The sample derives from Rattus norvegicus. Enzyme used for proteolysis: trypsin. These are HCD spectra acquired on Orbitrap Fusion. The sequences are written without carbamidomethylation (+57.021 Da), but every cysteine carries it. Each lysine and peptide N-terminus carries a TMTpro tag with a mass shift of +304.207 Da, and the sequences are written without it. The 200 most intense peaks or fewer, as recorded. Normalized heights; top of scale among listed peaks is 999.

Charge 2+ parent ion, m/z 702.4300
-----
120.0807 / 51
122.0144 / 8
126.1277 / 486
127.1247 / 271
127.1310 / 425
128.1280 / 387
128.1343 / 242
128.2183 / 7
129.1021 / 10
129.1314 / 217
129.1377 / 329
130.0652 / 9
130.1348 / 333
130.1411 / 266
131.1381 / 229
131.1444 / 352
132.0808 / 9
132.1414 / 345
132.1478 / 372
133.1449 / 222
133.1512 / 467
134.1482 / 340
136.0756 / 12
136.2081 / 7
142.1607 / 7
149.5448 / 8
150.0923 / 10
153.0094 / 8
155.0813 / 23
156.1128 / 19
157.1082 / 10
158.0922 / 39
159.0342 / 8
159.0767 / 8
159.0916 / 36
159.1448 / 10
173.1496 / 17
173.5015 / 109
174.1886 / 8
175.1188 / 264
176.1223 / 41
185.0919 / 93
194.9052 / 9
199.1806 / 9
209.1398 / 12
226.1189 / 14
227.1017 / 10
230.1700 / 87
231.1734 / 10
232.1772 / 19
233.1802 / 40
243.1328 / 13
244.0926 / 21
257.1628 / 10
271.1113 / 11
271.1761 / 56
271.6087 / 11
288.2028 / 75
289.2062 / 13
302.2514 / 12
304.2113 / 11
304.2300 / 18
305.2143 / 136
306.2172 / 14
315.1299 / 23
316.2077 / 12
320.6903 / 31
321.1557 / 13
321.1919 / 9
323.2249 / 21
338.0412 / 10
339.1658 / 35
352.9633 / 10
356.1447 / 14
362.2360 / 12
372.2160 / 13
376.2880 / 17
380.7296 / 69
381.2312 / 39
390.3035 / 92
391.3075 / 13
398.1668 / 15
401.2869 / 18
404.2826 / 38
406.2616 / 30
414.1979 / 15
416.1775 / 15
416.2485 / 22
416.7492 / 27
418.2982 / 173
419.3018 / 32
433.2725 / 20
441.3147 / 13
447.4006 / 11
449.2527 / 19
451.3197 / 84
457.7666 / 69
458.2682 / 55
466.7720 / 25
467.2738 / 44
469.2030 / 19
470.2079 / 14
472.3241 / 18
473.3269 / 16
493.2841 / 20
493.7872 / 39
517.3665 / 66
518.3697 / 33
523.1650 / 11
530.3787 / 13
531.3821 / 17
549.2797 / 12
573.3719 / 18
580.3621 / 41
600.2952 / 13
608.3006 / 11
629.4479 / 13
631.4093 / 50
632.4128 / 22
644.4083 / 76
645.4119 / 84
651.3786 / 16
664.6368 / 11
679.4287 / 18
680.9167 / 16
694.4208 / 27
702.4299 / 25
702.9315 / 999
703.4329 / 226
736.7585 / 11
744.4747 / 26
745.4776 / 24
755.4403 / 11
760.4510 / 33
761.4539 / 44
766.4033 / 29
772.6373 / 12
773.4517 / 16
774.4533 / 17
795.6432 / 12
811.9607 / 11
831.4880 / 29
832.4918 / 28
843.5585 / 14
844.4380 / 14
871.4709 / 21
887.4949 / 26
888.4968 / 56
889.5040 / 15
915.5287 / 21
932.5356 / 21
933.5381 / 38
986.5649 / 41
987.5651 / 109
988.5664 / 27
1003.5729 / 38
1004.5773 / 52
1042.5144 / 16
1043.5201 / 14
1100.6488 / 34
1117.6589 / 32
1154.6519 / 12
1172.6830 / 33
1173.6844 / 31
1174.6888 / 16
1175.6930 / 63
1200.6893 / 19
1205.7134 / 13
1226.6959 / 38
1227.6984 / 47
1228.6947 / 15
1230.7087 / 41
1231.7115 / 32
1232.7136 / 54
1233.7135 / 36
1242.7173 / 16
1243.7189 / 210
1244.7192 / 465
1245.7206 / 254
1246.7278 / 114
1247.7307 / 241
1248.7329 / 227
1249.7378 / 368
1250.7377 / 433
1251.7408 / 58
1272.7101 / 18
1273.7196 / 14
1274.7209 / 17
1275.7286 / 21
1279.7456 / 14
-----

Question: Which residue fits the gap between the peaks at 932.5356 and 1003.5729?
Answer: The match is alanine (A): gap 71.0373, residue mass 71.0371.

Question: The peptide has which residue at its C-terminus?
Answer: Residue: arginine (R).

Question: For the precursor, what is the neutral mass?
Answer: 1402.845 Da. Working: subtract the proton mass 1.00728 from the m/z, then multiply by 2.

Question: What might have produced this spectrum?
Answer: LVNEATAIIR
Estimated probability: 0.99
Close rivals: none

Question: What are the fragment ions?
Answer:
* 126.13 = tag reporter
* 133.15 = tag reporter
* 127.13 = tag reporter
* 128.13 = tag reporter
* 132.15 = tag reporter
* 131.14 = tag reporter
* 132.14 = tag reporter
* 134.15 = tag reporter
* 130.13 = tag reporter
* 129.14 = tag reporter
* 127.12 = tag reporter
* 130.14 = tag reporter
* 175.12 = y1
* 128.13 = tag reporter
* 131.14 = tag reporter
* 133.14 = tag reporter
* 129.13 = tag reporter
* 418.30 = b1
* 305.21 = cleaved tag
* 390.30 = a1
* 644.41 = y6
* 288.20 = y2
* 517.37 = b2
* 271.18 = y2-17
* 631.41 = b3
* 176.12 = y1 isotope
* 986.56 = y9
* 493.79 = y9^2
* 158.09 = y1-17
* 1003.57 = b7
* 760.45 = b4
* 518.37 = b2 isotope
* 419.30 = b1 isotope
* 831.49 = b5
* 832.49 = b5 isotope
* 887.49 = y8
* 702.43 = precursor^2
* 315.13 = internal NEA
* 632.41 = b3 isotope
* 932.54 = b6
* 401.29 = y3
* 472.32 = y4
* 573.37 = y5
* 773.45 = y7
* 416.18 = internal NEAT
* 414.20 = internal VNEA
* 306.22 = cleaved tag isotope
* 289.21 = y2 isotope
* 391.31 = a1 isotope
* 755.44 = y7-18
* 157.11 = y1-18

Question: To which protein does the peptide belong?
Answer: Similar to human chromosome 19 open reading frame 12 (C1h19orf12, D3ZWS2), residues 92 to 101 (other genes whose proteins hold it: 1).

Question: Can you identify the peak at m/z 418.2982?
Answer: The identity of the m/z 418.2982 peak is b1: the first residue (L), charge 1+.

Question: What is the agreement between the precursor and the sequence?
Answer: Calc. m/z 702.4307, error -1.0 ppm.